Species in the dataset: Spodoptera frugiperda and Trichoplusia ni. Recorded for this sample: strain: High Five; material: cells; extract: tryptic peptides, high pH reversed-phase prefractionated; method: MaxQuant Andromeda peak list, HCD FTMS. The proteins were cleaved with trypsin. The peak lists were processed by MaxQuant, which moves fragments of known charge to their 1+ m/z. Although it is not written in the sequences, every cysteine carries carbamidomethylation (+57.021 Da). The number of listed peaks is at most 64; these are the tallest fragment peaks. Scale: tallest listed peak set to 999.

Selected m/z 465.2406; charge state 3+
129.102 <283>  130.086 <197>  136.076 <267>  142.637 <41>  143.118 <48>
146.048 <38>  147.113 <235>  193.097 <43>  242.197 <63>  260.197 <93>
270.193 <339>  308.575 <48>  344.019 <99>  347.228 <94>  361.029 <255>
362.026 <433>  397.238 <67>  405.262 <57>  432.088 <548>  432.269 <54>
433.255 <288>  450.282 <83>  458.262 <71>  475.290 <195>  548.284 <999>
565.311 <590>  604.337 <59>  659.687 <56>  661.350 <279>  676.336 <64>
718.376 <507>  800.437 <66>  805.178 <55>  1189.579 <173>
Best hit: RIYDQGGEQSLK
Probability: 0.99
Mods: none
Chemical formula: C59H96N18O21
Calculated monoisotopic mass: 1392.6997 Da
Precursor error: +0.2 ppm
Intensity explained: 60%
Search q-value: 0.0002
Protein's organism: Trichoplusia ni
Measured neutral mass: 1392.700 Da
Order taken from the database: R1-I2
Peak annotations:
129.102 <283>(y1-H2O)  130.086 <197>(y1-NH3)  136.076 <267>(imm Y)  142.637 <41>(?)  143.118 <48>(?)
146.048 <38>(?)  147.113 <235>(y1)  193.097 <43>(?)  242.197 <63>(a2)  260.197 <93>(y2)
270.193 <339>(b2)  308.575 <48>(?)  344.019 <99>(?)  347.228 <94>(y3)  361.029 <255>(?)
362.026 <433>(?)  397.238 <67>(?)  405.262 <57>(a3)  432.088 <548>(?)  432.269 <54>(?)
433.255 <288>(b3)  450.282 <83>(?)  458.262 <71>(y4-NH3)  475.290 <195>(y4)  548.284 <999>(b4)
565.311 <590>(?)  604.337 <59>(y5)  659.687 <56>(?)  661.350 <279>(y6)  676.336 <64>(b5)
718.376 <507>(y7)  800.437 <66>(?)  805.178 <55>(?)  1189.579 <173>(?)